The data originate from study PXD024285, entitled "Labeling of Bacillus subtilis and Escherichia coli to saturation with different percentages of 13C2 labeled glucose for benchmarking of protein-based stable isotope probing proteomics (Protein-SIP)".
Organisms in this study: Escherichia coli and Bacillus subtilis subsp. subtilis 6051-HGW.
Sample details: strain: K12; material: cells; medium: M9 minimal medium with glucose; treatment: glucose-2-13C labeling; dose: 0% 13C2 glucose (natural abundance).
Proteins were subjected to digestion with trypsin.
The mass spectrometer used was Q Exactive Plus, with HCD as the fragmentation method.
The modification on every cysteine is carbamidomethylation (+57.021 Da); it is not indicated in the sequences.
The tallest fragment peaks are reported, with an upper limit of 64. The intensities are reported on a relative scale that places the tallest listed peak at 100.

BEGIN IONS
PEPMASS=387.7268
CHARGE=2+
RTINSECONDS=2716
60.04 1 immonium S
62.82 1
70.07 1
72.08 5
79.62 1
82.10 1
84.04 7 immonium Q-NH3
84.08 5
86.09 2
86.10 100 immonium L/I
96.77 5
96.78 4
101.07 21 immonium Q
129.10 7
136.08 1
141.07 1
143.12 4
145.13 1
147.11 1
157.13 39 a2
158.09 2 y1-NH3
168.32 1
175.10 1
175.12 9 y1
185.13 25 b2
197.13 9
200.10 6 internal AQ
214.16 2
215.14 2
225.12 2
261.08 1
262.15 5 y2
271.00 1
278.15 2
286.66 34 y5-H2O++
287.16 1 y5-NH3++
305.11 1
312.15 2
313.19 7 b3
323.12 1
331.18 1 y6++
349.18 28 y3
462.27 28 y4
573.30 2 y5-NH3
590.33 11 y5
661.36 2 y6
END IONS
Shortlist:
- LAQLSSR, very strong
PTMs: none | Calculated mass: 773.4396 Da | Precursor error: -0.7 ppm | Bond coverage: 6 of 6 | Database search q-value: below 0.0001 | Species: Escherichia coli